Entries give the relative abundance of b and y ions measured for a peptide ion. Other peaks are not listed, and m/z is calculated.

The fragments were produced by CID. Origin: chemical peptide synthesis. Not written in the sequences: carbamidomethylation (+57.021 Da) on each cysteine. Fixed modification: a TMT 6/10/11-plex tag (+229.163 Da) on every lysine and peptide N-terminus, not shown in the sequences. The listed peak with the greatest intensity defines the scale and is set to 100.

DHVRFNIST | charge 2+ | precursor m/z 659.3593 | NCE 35
207.098 4 y2
345.197 77 b1
369.201 13 y6²⁺
434.225 10 y4
442.751 10 b5²⁺
482.256 22 b2
487.264 40 y8²⁺
499.772 50 b6²⁺
556.314 50 b7²⁺
581.324 22 b3
599.830 87 b8²⁺
737.426 18 b4
836.462 11 y7
884.494 1 b5
973.521 100 y8
998.537 5 b6
1111.621 4 b7

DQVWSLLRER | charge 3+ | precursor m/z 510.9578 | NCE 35
175.119 26 y1
230.635 6 y3²⁺
287.177 6 y4²⁺
304.162 10 y2
343.719 10 y5²⁺
345.197 37 b1
387.235 11 y6²⁺
460.263 5 y3
473.256 52 b2
480.275 9 y7²⁺
529.809 5 y8²⁺
572.324 100 b3
573.347 35 y4
593.838 53 y9²⁺
614.356 31 b8²⁺
678.877 79 b9²⁺
686.431 17 y5
758.403 16 b4
773.463 11 y6
845.435 15 b5
958.520 6 b6
959.542 5 y7
1071.604 2 b7

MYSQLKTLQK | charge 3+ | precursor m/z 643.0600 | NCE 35
359.737 3 y4²⁺
361.211 27 b1
376.276 44 y1
504.334 45 y2
524.274 21 b2
538.366 37 y5²⁺
594.908 25 y6²⁺
605.357 84 b6²⁺
611.306 34 b3
617.418 29 y3
655.881 38 b7²⁺
658.937 13 y7²⁺
702.453 43 y8²⁺
712.423 50 b8²⁺
718.466 55 y4
739.365 21 b4
776.452 51 b9²⁺
783.985 100 y9²⁺
852.449 18 b5
1075.724 4 y5
1188.808 2 y6
1209.707 3 b6
1310.754 2 b7
1423.838 1 b8